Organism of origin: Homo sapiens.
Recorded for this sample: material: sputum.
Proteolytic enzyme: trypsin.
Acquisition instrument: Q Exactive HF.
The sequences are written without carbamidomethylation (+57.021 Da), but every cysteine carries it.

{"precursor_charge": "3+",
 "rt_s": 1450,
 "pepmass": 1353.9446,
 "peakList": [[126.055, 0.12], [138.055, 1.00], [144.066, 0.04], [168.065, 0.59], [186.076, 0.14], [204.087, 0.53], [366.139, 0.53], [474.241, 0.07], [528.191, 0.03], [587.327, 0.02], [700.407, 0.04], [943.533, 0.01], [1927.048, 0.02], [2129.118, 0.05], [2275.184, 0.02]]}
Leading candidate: AQGLVLEASN(+2133.77)GSVLINGQR
Conf.: 0.90
Modified residues: an N-glycan of composition HexNAc5Hex6Fuc1 on N10; Error: +1.8 ppm; Cleavages seen: 4 of 18; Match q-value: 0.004; Protein's organism: Homo sapiens; Residues whose order the peaks leave open: A1-N10, G11-V13, N16-R19
Assigned peaks: 138.055 = HexNAc fragment oxonium | 144.066 = HexNAc fragment oxonium | 168.065 = HexNAc-2H2O oxonium | 186.076 = HexNAc-H2O oxonium | 204.087 = HexNAc oxonium | 366.139 = HexHexNAc oxonium | 474.241 = y4 | 528.191 = Hex2HexNAc oxonium | 587.327 = y5 | 700.407 = y6 | 943.533 = y9 | 2129.118 = Y1 | 2275.184 = Y1+Fuc